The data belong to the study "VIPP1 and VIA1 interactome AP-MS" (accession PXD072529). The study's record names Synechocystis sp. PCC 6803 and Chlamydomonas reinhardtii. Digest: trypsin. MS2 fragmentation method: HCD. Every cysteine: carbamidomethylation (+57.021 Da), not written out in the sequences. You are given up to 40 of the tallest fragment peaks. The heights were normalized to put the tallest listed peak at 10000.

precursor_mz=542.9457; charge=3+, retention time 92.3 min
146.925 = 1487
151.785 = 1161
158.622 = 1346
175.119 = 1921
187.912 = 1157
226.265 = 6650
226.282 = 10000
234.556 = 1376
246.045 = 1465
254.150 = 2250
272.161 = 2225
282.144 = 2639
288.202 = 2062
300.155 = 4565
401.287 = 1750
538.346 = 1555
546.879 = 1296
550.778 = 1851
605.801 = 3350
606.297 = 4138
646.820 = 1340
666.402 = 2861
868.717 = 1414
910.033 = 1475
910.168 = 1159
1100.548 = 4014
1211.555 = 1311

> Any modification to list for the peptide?
Yes. Mods: acetylation on the N-terminus.

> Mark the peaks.
* 175.119 = y1 +R
* 288.202 = y2 +L
* 401.287 = y3 +I
* 538.346 = y4 +H
* 666.402 = y5 +Q
* 1100.548 = y9
* 550.778 = y9^2+
* 300.155 = b3 +(ac)-GSL
* 605.801 = y10-H2O^2+
* 606.297 = y10-NH3^2+
* 282.144 = b3-H2O
* 272.161 = a3

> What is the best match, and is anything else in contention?
(ac)-GSLVQGDDFQHILR
Certainty: 99%
Other possibilities: nothing close

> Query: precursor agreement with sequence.
Against the calculated m/z of 542.9460, the error is -0.6 ppm.